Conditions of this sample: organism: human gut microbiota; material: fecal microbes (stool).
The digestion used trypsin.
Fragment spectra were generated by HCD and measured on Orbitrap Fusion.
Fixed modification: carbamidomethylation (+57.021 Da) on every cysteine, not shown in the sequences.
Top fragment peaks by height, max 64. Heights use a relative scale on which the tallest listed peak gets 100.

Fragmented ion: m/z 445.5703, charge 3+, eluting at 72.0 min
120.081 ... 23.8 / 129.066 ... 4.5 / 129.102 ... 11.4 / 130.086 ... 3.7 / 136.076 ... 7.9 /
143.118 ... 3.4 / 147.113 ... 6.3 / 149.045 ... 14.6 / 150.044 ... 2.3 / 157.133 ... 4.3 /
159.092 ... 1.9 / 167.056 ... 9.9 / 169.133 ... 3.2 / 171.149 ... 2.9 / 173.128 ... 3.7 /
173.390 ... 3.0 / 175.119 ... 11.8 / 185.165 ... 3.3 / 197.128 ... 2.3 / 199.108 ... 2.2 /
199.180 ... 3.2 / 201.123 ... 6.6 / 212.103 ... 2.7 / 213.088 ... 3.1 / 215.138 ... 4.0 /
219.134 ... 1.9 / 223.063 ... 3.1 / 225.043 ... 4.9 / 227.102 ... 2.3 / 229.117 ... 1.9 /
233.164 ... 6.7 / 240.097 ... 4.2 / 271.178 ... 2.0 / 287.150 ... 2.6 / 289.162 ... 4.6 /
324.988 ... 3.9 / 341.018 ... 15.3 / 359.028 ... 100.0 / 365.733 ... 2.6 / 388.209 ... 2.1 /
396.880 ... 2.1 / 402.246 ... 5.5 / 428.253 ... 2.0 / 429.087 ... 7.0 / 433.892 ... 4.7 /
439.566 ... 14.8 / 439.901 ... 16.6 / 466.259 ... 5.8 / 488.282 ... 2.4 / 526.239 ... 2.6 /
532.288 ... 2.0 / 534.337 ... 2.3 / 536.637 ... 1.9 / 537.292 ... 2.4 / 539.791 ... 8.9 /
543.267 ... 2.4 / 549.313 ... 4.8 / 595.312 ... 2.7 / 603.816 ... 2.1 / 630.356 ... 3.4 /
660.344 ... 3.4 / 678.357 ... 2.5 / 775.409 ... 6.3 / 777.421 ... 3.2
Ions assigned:
  175.119 y_1
  289.162 y_2
  402.246 y_3
  549.313 y_4
  678.357 y_5
  775.409 y_6
  388.209 y_6 2+
  466.259 y_7 2+
  539.791 y_8 2+
  603.816 y_9 2+
  532.288 y_4-NH3
  660.344 y_5-H2O
  595.312 y_9-NH3 2+
  240.097 b_2-NH3
  543.267 b_4-NH3
  439.566 precursor-H2O 3+
  120.081 F immonium
  439.901 precursor-H2O 3+ isotope
Best candidate: QQFRPEFLNR
Probability correct: 99%
Error: -0.0 ppm; Bonds covered: 9 of 9; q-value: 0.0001; Neutral mass: 1333.689 Da